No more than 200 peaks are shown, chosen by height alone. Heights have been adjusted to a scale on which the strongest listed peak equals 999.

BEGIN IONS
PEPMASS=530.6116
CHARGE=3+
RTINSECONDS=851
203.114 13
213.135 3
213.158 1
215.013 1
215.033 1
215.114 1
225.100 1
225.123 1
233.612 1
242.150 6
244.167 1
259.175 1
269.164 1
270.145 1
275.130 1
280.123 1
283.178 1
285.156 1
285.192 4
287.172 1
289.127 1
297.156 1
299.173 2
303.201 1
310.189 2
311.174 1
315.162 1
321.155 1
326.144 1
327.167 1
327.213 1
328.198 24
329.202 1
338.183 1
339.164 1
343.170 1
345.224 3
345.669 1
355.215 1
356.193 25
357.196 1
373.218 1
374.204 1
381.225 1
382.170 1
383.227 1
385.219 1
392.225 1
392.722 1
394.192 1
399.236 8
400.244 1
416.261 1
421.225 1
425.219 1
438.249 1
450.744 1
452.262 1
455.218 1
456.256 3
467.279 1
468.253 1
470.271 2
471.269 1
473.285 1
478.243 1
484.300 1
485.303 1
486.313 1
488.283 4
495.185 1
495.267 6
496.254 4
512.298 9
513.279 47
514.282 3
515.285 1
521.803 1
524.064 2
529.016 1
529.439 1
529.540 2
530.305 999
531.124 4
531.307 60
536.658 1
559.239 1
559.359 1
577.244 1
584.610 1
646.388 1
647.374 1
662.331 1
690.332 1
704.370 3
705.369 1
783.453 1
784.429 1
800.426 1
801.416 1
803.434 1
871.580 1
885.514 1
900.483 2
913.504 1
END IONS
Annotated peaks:
m/z 704.370: y6
m/z 803.434: y7 +V
m/z 900.483: y8 +P
m/z 450.744: y8²⁺
m/z 225.100: b2 +HS
m/z 577.244: b5 +HSQ
m/z 289.127: b5²⁺
m/z 690.332: b6 +L
m/z 345.669: b6²⁺
m/z 394.192: b7²⁺ +P
m/z 471.269: y3-H2O
m/z 559.239: b5-H2O
m/z 280.123: b5-H2O²⁺
m/z 662.331: a6
m/z 705.369: y6 13C
Candidate peptides:
1) HSHSQLPVGTGNK(+72.02)R, 35%

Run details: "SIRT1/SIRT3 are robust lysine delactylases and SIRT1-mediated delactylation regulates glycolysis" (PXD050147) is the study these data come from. The biological source of the sample is Homo sapiens. Conditions of this sample: strain: HepG2; material: cells; health: hepatoblastoma; genotype: SIRT1 knockout; extract: lysine lactylation peptide enrichment (pan anti-Kla). Digestion: trypsin. Spectra from Q Exactive HF, fragmentation method HCD.